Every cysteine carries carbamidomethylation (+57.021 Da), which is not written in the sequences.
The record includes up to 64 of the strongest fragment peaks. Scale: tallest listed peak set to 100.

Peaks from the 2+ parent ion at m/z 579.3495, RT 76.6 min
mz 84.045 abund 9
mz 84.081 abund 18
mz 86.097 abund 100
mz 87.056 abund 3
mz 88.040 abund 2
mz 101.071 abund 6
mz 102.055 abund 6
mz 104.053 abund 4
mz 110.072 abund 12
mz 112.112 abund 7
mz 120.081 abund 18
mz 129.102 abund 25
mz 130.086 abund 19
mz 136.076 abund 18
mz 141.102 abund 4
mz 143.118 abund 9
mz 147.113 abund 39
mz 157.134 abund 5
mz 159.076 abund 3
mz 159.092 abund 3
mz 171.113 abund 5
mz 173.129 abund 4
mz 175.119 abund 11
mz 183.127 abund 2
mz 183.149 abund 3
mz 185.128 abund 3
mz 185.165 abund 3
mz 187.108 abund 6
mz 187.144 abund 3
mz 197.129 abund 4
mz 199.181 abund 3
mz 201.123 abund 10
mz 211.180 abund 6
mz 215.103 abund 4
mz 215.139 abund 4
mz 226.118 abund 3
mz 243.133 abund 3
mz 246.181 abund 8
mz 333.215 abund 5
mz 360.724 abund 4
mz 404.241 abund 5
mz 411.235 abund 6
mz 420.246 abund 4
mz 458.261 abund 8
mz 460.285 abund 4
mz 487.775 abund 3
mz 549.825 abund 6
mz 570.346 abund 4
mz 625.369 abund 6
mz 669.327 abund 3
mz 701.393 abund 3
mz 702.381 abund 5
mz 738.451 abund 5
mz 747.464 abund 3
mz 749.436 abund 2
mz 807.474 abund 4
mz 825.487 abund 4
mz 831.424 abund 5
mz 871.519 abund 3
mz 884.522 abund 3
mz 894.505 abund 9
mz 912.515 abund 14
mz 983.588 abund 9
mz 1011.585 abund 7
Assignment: [Delta:H(2)C(2)]-RIDITLSSVK (confidence 75%); or anything else (confidence 25%)
Neutral mass: 1156.684 Da
Annotation: immonium K-NH3 84.081 | immonium L/I 86.097 | immonium D 88.040 | y1-H2O 129.102 | y1-NH3 130.086 | y1 147.113 | internal-LS-CO 173.129 | b1 183.127 | internal-SV 187.108 | internal-IT-CO 187.144 | internal-IT-H2O 197.129 | internal-LS 201.123 | internal-IT 215.139 | y2 246.181 | y3 333.215 | b6-H2O++ 360.724 | b7-H2O++ 404.241 | b3 411.235 | y4 420.246 | parent-H2O++ 570.346 | b5 625.369 | b6 738.451 | y7 747.464 | b7-H2O 807.474 | b7 825.487 | a8 884.522 | b8-H2O 894.505 | b8 912.515 | a9 983.588 | b9 1011.585

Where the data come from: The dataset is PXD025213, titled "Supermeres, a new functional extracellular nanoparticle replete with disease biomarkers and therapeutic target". The analysed material came from Homo sapiens. Extracellular nanoparticles (small extracellular vesicles, non-vesicular fractions, exomeres and supermeres) were isolated from DiFi colorectal cancer cells by sequential ultracentrifugation and iodixanol gradients. Their proteomes were compared by LC-MS/MS to define the protein content of supermeres. Peptides were produced with trypsin as the protease. The instrument in this experiment was Q Exactive Plus; ions were fragmented by HCD.